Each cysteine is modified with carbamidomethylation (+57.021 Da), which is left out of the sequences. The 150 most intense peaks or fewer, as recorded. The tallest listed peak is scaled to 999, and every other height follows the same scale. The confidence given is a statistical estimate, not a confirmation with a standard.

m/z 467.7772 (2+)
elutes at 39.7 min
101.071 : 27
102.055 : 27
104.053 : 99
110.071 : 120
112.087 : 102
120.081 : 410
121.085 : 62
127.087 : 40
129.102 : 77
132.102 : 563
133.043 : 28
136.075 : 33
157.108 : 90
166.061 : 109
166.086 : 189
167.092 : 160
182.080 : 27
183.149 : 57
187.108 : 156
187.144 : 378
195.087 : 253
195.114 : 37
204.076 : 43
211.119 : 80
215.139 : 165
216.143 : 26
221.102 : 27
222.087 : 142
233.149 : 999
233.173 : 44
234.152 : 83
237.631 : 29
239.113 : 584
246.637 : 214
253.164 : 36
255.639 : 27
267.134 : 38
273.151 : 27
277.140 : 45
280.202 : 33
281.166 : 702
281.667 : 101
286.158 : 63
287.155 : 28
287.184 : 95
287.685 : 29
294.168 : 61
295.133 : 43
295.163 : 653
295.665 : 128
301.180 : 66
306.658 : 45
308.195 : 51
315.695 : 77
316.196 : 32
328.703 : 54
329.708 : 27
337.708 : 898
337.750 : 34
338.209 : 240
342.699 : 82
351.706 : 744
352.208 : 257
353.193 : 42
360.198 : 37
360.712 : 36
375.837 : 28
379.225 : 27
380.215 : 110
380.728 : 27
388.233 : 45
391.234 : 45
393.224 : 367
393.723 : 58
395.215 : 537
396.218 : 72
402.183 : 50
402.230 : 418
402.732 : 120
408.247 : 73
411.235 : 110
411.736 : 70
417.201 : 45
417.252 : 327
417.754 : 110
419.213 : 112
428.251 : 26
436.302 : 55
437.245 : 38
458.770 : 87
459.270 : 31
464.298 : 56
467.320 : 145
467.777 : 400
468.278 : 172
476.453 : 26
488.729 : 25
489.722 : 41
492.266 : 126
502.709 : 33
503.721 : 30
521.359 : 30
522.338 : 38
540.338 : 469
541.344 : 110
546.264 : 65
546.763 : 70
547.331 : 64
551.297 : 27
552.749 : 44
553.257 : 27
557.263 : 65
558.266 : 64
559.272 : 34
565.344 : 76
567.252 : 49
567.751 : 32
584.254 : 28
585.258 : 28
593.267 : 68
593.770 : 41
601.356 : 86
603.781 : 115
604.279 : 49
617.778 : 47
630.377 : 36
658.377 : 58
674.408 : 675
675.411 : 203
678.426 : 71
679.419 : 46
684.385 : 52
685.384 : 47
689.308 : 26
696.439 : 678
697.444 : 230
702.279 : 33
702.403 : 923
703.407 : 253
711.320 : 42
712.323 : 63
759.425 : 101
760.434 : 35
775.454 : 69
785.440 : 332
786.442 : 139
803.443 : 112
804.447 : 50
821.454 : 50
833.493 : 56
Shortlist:
- THRPPITI 99%
Modifications: none; Elemental formula: C42H71N13O11; Calculated monoisotopic mass: 933.5396 Da; Intensity explained: 60%; Cleavages seen: 7 of 7; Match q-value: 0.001; Protein match: Neurofilament medium polypeptide (NEFM, P07197); Protein positions: 425-432; Cleavage: one end was not made by the enzyme; Residues whose order the peaks leave open: none
Ions assigned: 110.071 [immonium H]; 112.087 [immonium R-NH3]; 132.102 [y_1+]; 195.114 [int(PP)]; 211.119 [a_2+]; 215.139 [y_2-H2O+]; 216.143 [y_2-H2O+ isotope]; 221.102 [b_2-H2O+]; 233.149 [y_2+]; 234.152 [y_2+ isotope]; 237.631 [b_4-H2O++]; 239.113 [b_2+]; 246.637 [b_4++]; 286.158 [b_5-H2O++]; 294.168 [int(HR)]; 295.163 [b_5++]; 295.665 [b_5++ isotope]; 308.195 [int(PPI)]; 342.699 [b_6-H2O++]; 351.706 [b_6++]; 352.208 [b_6++ isotope]; 393.224 [b_7-H2O++]; 393.723 [b_7-H2O++ isotope]; 395.215 [b_3+]; 396.218 [b_3+ isotope]; 402.230 [b_7++]; 402.732 [b_7++ isotope]; 408.247 [y_7-H2O++]; 417.252 [y_7++]; 417.754 [y_7++ isotope]; 458.770 [parent-H2O++]; 459.270 [parent-H2O++ isotope]; 464.298 [int(RPPI)]; 467.777 [parent++]; 468.278 [parent++ isotope]; 492.266 [b_4+]; 540.338 [y_5+]; 541.344 [y_5+ isotope]; 674.408 [a_6+]; 675.411 [a_6+ isotope]; 678.426 [y_6-H2O+]; 679.419 [y_6-NH3+]; 696.439 [y_6+]; 697.444 [y_6+ isotope]; 702.403 [b_6+]; 703.407 [b_6+ isotope]; 785.440 [b_7-H2O+]; 786.442 [b_7-H2O+ isotope]; 833.493 [y_7+]

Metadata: Material from Homo sapiens was analysed. Sample details: material: prefrontal cortex, sarkosyl-insoluble filament extract; clinical group: FTLD-TDP type C; extract: sarkosyl-insoluble, chymotrypsin digest; fraction: 3. Protease used: chymotrypsin. For these measurements the instrument was Q Exactive Plus and fragmentation was done by HCD.